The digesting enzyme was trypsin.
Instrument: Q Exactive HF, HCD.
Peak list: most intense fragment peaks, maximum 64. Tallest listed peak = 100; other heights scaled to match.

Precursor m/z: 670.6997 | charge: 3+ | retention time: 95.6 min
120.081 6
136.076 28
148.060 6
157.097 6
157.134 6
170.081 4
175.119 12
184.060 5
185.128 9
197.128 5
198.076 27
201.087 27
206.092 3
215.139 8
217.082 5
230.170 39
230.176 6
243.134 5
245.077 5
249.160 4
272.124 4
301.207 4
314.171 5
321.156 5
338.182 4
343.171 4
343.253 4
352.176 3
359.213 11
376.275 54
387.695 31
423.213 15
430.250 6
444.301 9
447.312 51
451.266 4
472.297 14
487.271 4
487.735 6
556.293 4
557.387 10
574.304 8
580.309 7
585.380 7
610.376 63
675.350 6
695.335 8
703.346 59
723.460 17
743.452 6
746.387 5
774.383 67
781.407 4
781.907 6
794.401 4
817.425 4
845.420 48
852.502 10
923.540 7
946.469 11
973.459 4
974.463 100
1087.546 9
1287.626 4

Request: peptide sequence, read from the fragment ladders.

The precursor is at m/z 670.6997, its charge is 3+, and its neutral mass is 2009.077 Da.

y ions read from the C-terminal end; the starting point is water plus a proton (19.018):
y1 376.275: +357.257 = K(+229.16)
y2 447.312: +71.037 = A
y3 610.376: +163.064 = Y
y4 723.460: +113.084 = L/I
y5 852.502: +129.042 = E
y6 923.540: +71.038 = A
Step from the last y ion to MH+: 1086.54 = an unread stretch

Reading from the N-terminal end, the b series starts at a proton (1.007):
b1 301.207: +300.200 = A with the terminal +229.16
b2 430.250: +129.043 = E
b3 487.271: +57.021 = G
b4 574.304: +87.033 = S
b5 703.346: +129.042 = E
b6 774.383: +71.037 = A
b7 845.420: +71.037 = A
b8 974.463: +129.043 = E
b9 1087.546: +113.083 = L/I
b11 1287.626: +200.080 = a gap, perhaps A + E

The spectrum matches [+229.1629]-AEGSEAAELAEIYAK[+229.1629], whose calculated mass is 2009.072 Da. Telling L from I takes more than these masses.

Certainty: very high, 99%
Fragment matches:
136.076	Imm-Y
157.134	int(LA-CO)
185.128	int(LA)
201.087	int(EA)
215.139	int(EL-CO)
217.082	int(SE)
230.170	cleaved tag
243.134	int(EL)
272.124	int(EAA)
301.207	b1+
314.171	int(AEL)
376.275	y1+
430.250	b2+
447.312	y2+
487.271	b3+
556.293	b4-H2O+
574.304	b4+
610.376	y3+
675.350	a5+
703.346	b5+
723.460	y4+
746.387	a6+
774.383	b6+
817.425	a7+
845.420	b7+
852.502	y5+
923.540	y6+
946.469	a8+
974.463	b8+
1087.546	b9+
1287.626	b11+